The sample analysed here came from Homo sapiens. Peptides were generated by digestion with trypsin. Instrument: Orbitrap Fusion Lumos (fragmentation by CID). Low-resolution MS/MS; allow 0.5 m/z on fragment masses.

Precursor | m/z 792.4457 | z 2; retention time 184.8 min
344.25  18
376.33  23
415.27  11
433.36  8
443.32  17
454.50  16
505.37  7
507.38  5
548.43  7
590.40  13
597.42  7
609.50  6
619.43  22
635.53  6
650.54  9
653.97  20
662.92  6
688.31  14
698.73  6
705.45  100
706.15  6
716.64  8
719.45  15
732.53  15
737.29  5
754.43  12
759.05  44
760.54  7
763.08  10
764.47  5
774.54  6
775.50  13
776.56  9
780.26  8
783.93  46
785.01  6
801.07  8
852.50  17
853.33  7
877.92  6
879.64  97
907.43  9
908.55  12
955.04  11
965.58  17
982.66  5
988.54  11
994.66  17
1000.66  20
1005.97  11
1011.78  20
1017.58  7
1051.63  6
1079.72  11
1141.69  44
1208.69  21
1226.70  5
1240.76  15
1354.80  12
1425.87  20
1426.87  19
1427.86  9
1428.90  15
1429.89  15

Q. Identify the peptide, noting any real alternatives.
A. (tmt)-NVFDFLNEK(tmt) (firm)

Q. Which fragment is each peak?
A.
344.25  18 [b1]
376.33  23 [y1]
415.27  11 [a2]
433.36  8 [?]
443.32  17 [b2]
454.50  16 [?]
505.37  7 [y2]
507.38  5 [?]
548.43  7 [?]
590.40  13 [b3]
597.42  7 [?]
609.50  6 [?]
619.43  22 [y3]
635.53  6 [?]
650.54  9 [?]
653.97  20 [?]
662.92  6 [?]
688.31  14 [?]
698.73  6 [?]
705.45  100 [b4]
706.15  6 [?]
716.64  8 [?]
719.45  15 [?]
732.53  15 [y4]
737.29  5 [?]
754.43  12 [?]
759.05  44 [?]
760.54  7 [?]
763.08  10 [?]
764.47  5 [?]
774.54  6 [?]
775.50  13 [?]
776.56  9 [?]
780.26  8 [?]
783.93  46 [precursor-18^2+]
785.01  6 [?]
801.07  8 [?]
852.50  17 [b5]
853.33  7 [b5 isotope]
877.92  6 [?]
879.64  97 [y5]
907.43  9 [?]
908.55  12 [?]
955.04  11 [?]
965.58  17 [b6]
982.66  5 [?]
988.54  11 [?]
994.66  17 [y6]
1000.66  20 [?]
1005.97  11 [?]
1011.78  20 [?]
1017.58  7 [?]
1051.63  6 [a7]
1079.72  11 [b7]
1141.69  44 [y7]
1208.69  21 [b8]
1226.70  5 [?]
1240.76  15 [y8]
1354.80  12 [?]
1425.87  20 [?]
1426.87  19 [?]
1427.86  9 [?]
1428.90  15 [?]
1429.89  15 [?]

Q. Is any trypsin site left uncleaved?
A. There are none.